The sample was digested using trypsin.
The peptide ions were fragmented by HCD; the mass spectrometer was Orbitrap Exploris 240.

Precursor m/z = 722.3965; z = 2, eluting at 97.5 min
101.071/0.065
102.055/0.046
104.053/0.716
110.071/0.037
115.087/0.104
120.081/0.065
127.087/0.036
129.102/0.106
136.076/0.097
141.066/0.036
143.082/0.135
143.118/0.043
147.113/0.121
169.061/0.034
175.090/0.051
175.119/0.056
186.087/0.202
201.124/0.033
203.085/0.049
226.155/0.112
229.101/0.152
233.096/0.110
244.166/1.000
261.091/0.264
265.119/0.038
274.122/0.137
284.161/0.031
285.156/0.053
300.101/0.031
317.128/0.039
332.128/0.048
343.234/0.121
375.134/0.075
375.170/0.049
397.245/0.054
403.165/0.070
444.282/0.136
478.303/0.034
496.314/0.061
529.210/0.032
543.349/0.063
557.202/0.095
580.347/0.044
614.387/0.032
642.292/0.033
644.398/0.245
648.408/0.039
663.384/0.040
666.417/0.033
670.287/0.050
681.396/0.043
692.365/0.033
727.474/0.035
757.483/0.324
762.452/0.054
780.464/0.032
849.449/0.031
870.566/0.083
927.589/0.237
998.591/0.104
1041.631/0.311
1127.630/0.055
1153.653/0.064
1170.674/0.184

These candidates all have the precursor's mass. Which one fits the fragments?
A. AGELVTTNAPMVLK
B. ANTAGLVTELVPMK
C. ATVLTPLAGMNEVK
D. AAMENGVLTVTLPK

Result: D, AAMENGVLTVTLPK. The b and y ions that match come to 1 for A, 2 for B, 1 for C and 9 for D.

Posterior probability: 90%
Next best: AAMENGLVTVTLPK (5%)
Peaks accounted for for the first candidate: imm. E = 102.055, imm. M = 104.053, a2 = 115.087, y1-H2O = 129.102, b2 = 143.082, y1 = 147.113, internal AM-CO = 175.090, internal TV = 201.124, internal AM = 203.085, y2-H2O = 226.155, internal ME-CO = 233.096, y2 = 244.166, internal ME = 261.091, b3 = 274.122, internal AME = 332.128, internal MEN = 375.134, a4 = 375.170, b4 = 403.165, b6-NH3 = 557.202, y8 = 870.566, y9 = 927.589, y10 = 1041.631, y11-NH3 = 1153.653, y11 = 1170.674